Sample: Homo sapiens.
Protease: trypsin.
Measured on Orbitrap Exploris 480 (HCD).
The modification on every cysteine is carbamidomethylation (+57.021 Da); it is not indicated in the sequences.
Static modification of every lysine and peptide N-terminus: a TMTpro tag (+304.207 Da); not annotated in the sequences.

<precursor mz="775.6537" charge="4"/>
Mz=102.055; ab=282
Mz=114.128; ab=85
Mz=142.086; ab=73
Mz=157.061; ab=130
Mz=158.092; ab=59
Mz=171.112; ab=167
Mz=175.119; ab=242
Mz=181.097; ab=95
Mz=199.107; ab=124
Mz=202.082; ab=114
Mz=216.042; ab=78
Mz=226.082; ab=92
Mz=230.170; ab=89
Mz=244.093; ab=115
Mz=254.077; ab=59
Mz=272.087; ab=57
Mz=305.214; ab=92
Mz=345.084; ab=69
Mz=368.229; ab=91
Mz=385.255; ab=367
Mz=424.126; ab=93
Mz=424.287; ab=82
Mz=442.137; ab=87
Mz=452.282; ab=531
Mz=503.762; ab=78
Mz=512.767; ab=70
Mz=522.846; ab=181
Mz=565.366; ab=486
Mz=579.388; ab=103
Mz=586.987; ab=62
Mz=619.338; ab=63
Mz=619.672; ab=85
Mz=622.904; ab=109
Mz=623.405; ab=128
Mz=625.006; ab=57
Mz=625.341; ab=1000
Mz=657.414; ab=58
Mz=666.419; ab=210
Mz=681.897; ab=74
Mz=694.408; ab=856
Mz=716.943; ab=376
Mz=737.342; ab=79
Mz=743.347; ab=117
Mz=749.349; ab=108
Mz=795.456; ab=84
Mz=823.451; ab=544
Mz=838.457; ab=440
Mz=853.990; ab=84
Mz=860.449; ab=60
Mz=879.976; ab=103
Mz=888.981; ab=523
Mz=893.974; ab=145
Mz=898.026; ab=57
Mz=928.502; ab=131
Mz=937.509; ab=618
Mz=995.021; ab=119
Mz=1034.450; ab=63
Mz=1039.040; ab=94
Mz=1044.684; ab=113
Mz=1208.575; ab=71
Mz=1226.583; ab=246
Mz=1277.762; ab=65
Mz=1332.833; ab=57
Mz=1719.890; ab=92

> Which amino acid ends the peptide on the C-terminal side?
Arginine, symbol R.

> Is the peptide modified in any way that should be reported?
Yes, the peptide bears phosphorylation on Y11.

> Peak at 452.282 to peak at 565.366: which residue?
The peaks are 113.084 apart, matching leucine or isoleucine (L/I) with residue mass 113.084.

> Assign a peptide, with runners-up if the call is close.
FLEENSSDPTY(ph)TSSLGGKIPIR
Estimated confidence: firm, 98%

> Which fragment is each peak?
102.06,imm(E)
158.09,y1-NH3
171.11,internal LG
175.12,y1
181.10,internal PT-H2O
199.11,internal PT
202.08,internal NS
216.04,imm(Y(ph))
226.08,internal EN-H2O
244.09,internal EN
305.21,intact tag
345.08,internal TY(ph)
368.23,y3-NH3
385.26,y3
424.13,internal PTY(ph)-H2O
424.29,a1
442.14,internal PTY(ph)
452.28,b1
522.85,y7++
565.37,b2
579.39,y8++
622.90,y9++
623.41,y9++ isotope
625.34,y14+++
657.41,y10-H2O++
666.42,y10++
694.41,b3
716.94,y11++
795.46,a4
823.45,b4
838.46,y12++
879.98,y13-H2O++
888.98,y13++
928.50,y14-H2O++
995.02,y15++
1044.68,y7
1208.58,b8-H2O
1226.58,b8

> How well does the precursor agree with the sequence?
The theoretical value, m/z 775.6528, yields a relative error of +1.1 ppm.

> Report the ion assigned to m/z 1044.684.
The peak at m/z 1044.684 is the ion y7, which here means the last 7 residues (GGKIPIR), charge 1+.

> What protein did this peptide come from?
Ephrin type-B receptor 4 (EPHB4, P54760), residues 764 to 785.

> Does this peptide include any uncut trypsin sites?
1, namely after K18.